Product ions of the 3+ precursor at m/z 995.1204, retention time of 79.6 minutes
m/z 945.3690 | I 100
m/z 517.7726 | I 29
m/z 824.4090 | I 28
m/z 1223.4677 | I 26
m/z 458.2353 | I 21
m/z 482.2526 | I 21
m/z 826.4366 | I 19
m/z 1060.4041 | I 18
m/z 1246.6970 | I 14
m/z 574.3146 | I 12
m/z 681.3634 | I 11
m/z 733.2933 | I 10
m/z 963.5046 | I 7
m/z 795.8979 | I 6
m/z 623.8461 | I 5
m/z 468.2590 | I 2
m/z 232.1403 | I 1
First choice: [+43.0058]-TLVRPSEHALVDNDGLYDPDC[+57.0215]DPEGR (85%)
Theoretical neutral mass: 2982.3414 Da | Mass error: -0.7 ppm | Matched intensity: 99% | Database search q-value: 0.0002 | Protein: Tumor-associated calcium signal transducer 2 (TACSTD2, P09758) | Taxon: Homo sapiens | Measured neutral mass: 2982.339 Da | Order taken from the database: T1-E7, N13-D14, P19-D20, C21-D22, P23-E24, G25-R26
Peak annotations: 232.1403 is y2 | 458.2353 is y4 | 482.2526 is b8++ | 517.7726 is b9++ | 574.3146 is b10++ | 623.8461 is b11++ | 681.3634 is b12++ | 733.2933 is y6 | 795.8979 is b14++ | 824.4090 is b15++ | 826.4366 is b7 | 945.3690 is y8 | 963.5046 is b8 | 1060.4041 is y9 | 1223.4677 is y10 | 1246.6970 is b11

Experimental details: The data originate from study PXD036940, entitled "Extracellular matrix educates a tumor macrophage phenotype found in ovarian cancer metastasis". Taxonomy: Homo sapiens. Conditions of this sample: clinical group: ovarian cancer metastasis; extract: ECM enrichment, urea solubilization, trypsin digest. Proteins were subjected to digestion with trypsin. For these measurements the instrument was Q Exactive.